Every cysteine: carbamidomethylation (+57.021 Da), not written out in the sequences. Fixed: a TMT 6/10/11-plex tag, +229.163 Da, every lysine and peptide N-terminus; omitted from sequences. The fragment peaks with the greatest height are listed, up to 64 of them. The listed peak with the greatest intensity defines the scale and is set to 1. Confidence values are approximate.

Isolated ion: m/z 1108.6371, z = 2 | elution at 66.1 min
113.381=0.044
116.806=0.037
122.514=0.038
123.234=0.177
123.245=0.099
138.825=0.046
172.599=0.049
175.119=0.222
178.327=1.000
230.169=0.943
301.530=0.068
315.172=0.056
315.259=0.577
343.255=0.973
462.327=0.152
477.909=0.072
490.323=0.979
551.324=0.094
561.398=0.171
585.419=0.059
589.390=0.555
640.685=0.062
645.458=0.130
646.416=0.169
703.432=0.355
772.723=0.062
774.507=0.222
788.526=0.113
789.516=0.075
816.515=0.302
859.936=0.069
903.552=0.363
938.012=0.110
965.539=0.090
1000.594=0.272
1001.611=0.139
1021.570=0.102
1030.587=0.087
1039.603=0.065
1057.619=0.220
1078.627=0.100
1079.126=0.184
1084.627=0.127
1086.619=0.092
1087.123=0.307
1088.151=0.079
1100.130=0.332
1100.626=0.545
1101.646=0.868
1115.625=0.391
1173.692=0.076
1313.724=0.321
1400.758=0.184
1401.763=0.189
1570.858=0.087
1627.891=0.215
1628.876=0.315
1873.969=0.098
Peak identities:
175.119,y1
645.458,y3
774.507,y4
1101.646,y7
1400.758,y10
1570.858,y12
1627.891,y13
343.255,b1
490.323,b2
589.390,b3
646.416,b4
703.432,b5
816.515,b6
903.552,b7
1000.594,b8
1115.625,b9
1313.724,b11
1021.570,b15^2
1084.627,y7-17
315.259,a1
462.327,a2
561.398,a3
788.526,a6
1100.130,p-17^2
230.169,intact tag
1100.626,p-17^2+i
1401.763,y10+i
Best candidate: IFVGGLSPDTPEEKIR
Estimated probability: 99%
Alternative assignments: none found
Modifications: only the fixed ones | Precursor error: -1.0 ppm | Share of listed intensity explained: 71% | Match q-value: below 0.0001 | Precursor neutral mass: 2215.260 Da | Order not fixed by the main ion series: T10-P11, K14-I15

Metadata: Organism(s): Homo sapiens. Experimental condition: material: cultured cells. The peptides come from proteins digested with trypsin. Instrument: Orbitrap Fusion Lumos (fragmentation by HCD).